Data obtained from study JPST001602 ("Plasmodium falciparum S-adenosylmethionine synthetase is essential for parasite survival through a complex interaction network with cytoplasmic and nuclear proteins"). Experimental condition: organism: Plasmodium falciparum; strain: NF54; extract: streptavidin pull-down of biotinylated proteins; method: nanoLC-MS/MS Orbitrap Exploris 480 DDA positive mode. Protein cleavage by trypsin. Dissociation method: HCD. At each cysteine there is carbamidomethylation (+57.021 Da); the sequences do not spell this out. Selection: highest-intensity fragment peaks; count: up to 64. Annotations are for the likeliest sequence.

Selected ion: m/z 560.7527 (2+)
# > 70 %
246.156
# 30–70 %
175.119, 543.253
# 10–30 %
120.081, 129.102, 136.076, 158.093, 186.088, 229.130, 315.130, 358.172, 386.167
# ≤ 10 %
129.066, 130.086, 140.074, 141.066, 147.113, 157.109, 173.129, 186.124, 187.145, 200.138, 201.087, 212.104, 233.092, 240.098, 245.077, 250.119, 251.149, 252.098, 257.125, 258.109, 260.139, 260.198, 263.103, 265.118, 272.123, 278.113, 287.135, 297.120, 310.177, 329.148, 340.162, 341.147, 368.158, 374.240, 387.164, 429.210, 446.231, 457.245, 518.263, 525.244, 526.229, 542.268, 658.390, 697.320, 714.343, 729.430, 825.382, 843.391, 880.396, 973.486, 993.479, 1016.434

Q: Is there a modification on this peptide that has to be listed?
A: None to report.

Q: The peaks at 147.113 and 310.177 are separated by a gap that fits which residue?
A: The spacing comes out at 163.064. That corresponds to tyrosine (Y), residue mass 163.063.

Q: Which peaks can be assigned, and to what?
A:
- imm. F, 120.081
- imm. Y, 136.076
- y1-H2O, 129.102
- y1, 147.113
- a2, 250.119
- y6, 843.391
- y1-NH3, 130.086
- y2, 310.177
- y5, 714.343
- y6-H2O, 825.382
- y5-NH3, 697.320
- y3, 457.245
- b2, 278.113

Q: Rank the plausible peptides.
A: NYEQEFYK
Estimated confidence: near certain
Next best: -